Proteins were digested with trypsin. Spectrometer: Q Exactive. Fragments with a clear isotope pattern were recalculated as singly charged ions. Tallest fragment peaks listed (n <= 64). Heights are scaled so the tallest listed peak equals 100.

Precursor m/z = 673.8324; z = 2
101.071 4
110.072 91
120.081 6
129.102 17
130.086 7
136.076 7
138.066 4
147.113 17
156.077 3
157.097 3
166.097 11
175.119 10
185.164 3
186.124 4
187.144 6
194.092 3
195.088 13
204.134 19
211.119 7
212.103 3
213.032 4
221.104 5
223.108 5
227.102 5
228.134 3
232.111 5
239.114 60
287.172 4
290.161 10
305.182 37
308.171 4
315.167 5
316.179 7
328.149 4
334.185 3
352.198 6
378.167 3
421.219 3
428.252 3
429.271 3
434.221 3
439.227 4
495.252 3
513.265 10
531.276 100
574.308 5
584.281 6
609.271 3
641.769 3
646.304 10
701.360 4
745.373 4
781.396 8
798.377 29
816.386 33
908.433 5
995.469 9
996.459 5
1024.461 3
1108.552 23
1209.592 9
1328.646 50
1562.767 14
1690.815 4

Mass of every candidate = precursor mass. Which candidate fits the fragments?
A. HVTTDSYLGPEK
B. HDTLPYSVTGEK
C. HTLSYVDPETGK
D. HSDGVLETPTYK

Option C: HTLSYVDPETGK. Matching the b and y ions to the spectrum gives 4 for A, 3 for B, 16 for C and 2 for D.

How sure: 0.99
Peak identities:
imm. H: 110.072
y_1-H2O: 129.102
y_1-NH3: 130.086
imm. Y: 136.076
y_1: 147.113
y_2-H2O: 186.124
y_2: 204.134
a_2: 211.119
b_2-H2O: 221.104
internal PE: 227.102
b_2: 239.114
y_3-H2O: 287.172
y_3: 305.182
internal PET: 328.149
b_3-H2O: 334.185
b_3: 352.198
internal YVD: 378.167
b_4-H2O: 421.219
y_4: 434.221
b_4: 439.227
y_5-H2O: 513.265
y_5: 531.276
b_5-H2O: 584.281
y_6: 646.304
b_6: 701.360
y_7: 745.373
b_7-H2O: 798.377
b_7: 816.386
y_8: 908.433
y_9: 995.469
y_10: 1108.552
y_11: 1209.592